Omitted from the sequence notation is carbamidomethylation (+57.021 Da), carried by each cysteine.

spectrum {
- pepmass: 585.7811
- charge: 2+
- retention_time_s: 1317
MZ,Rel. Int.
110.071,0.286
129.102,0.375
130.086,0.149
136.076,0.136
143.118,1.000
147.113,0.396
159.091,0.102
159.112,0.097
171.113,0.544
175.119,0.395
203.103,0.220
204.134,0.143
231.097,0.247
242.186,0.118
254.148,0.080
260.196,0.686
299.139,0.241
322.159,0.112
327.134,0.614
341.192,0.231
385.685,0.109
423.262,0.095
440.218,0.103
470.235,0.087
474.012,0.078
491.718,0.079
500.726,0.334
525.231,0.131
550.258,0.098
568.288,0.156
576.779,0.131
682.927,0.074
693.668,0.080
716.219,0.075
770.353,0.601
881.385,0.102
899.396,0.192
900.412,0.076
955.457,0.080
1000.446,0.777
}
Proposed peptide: AVTEWNEHGK (99%)
Modifications: none; Formula: C51H75N15O17; Calculated monoisotopic mass: 1169.5465 Da; Explained intensity: 65%; Bonds covered: 8 of 9; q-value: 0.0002; Precursor neutral mass: 1169.548 Da; Residues the ladder does not order: W5-N6
Peaks accounted for: [(147.113, "y1"), (204.134, "y2"), (341.192, "y3"), (470.235, "y4"), (770.353, "y6"), (385.685, "y6++"), (899.396, "y7"), (1000.446, "y8"), (500.726, "y8++"), (550.258, "y9++"), (171.113, "b2"), (129.102, "y1-H2O"), (130.086, "y1-NH3"), (881.385, "y7-H2O"), (491.718, "y8-H2O++"), (254.148, "b3-H2O"), (143.118, "a2"), (576.779, "precursor-H2O++"), (203.103, "int. TE-CO"), (231.097, "int. TE"), (110.071, "immonium H"), (159.091, "immonium W")]

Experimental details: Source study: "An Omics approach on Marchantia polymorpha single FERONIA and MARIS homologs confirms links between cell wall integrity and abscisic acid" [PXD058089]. Origin (species): Marchantia polymorpha. Sample details: run type: fraction series; material: thallus with rhizoids; pooled conditions: Tak-1, Tak-2, Mpfer-1, Mpmri-1; extract: strong cation exchange fractionation; fraction: SCX fraction 8. enzyme=trypsin. Instrument: Q Exactive Plus, HCD.